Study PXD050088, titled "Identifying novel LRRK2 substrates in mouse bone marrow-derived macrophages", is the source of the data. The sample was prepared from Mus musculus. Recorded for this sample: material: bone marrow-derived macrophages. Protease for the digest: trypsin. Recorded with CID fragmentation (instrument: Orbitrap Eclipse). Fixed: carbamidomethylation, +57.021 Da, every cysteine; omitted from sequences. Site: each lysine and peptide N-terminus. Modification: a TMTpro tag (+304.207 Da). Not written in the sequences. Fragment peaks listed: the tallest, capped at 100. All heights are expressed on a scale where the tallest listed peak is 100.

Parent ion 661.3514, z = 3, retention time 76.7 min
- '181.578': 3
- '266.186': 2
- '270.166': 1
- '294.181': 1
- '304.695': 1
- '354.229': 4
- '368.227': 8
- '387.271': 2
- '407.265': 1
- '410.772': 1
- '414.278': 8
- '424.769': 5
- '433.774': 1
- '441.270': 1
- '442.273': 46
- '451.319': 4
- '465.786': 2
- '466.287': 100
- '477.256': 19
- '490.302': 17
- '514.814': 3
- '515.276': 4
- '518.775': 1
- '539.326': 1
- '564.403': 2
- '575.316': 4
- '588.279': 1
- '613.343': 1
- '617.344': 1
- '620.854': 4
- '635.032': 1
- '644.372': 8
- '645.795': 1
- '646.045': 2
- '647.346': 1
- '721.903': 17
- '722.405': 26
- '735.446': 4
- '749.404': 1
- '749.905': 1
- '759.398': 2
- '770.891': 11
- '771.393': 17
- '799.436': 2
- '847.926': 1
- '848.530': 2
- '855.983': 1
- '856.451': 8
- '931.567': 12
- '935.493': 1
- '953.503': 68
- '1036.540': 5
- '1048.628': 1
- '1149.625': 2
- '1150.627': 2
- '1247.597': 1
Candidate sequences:
1. HPPVLT(ph)PPDQEVIR, near certain, 99%
Calculated monoisotopic mass: 1981.0359 Da | Mass error: -1.8 ppm | Explained intensity: 89% | Bond coverage: 10 of 13 | From protein: Isoform Beta-II of Protein kinase C beta type (Prkcb, P68404-2) | Position in protein: 636-649 | Protein's organism: Mus musculus | Measured neutral mass: 1981.032 Da
Peaks accounted for: 270.17 is b2++, 294.18 is internal-PPV, 368.23 is b4++, 387.27 is y3, 407.27 is internal-PPVL, 414.28 is a1, 424.77 is b5++, 442.27 is b1, 466.29 is b6-H3PO4++, 477.26 is y8++, 514.81 is b7-H3PO4++, 515.28 is b6++, 518.78 is y9-H3PO4++, 539.33 is b2, 575.32 is y10-H3PO4++, 588.28 is internal-PPVLT(ph), 620.85 is b9-H3PO4++, 644.37 is y5, 721.90 is y13-H3PO4++, 722.41 is y13-H3PO4++ isotope, 735.45 is b4, 749.40 is b11-H3PO4++, 749.91 is b11-H3PO4++ isotope, 759.40 is y6, 770.89 is y13++, 771.39 is y13++ isotope, 847.93 is b12++, 848.53 is b5, 856.45 is y7, 931.57 is b6-H3PO4, 935.49 is y8-H2O, 953.50 is y8, 1036.54 is y9-H3PO4, 1149.63 is y10-H3PO4, 1150.63 is y10-H3PO4 isotope, 1247.60 is y10